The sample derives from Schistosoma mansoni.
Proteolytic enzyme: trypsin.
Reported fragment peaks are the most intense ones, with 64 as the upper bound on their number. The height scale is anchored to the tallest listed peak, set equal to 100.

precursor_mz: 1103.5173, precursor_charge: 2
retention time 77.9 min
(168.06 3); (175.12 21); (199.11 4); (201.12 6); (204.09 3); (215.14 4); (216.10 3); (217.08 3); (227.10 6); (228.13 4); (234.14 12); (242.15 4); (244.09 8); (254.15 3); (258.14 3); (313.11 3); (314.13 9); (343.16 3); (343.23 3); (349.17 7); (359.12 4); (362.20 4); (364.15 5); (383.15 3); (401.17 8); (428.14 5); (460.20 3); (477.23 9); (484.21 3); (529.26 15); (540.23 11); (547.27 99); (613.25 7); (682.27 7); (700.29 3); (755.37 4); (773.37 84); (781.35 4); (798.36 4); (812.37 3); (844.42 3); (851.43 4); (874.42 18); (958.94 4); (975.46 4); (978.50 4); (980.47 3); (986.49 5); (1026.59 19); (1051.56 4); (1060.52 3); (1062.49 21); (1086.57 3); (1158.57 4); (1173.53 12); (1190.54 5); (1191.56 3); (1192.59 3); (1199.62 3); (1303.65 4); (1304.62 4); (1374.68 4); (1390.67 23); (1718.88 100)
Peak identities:
234.14	y2 +SK
349.17	y3 +D
547.27	y5 +PT
773.37	y7 +PE
874.42	y8 +T
975.46	y9 +T
1062.49	y10 +S
1190.54	y11 +Q
1303.65	y12 +L
1390.67	y13 +S
529.26	y5-H2O
755.37	y7-H2O
1173.53	y11-NH3
958.94	y18-H2O(2+)
254.15	b3-H2O
484.21	b5-NH3
613.25	b6-NH3
700.29	b7-NH3
798.36	b8-H2O
199.11	internal TP
201.12	internal SL
215.14	internal TI
216.10	internal QS
217.08	internal ES
227.10	internal PE
242.15	internal LQ
244.09	internal NE
314.13	internal PTD
343.16	internal IDN
359.12	internal DNE
401.17	internal PTDS
540.23	internal PEPTD
Matches:
#1 GTIDNESVSLQSTTPEPTDSK (high, 99%)
Modifications: none; Formula: C90H148N24O40; Theoretical neutral mass: 2205.0285 Da; Precursor error: -3.8 ppm; Intensity explained: 61%; Bond coverage: 10 of 20; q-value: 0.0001; Organism: Schistosoma mansoni; Observed mass: 2205.020 Da; Stretches of unproven order: G1-V8, P15-E16, P17-T18, S20-K21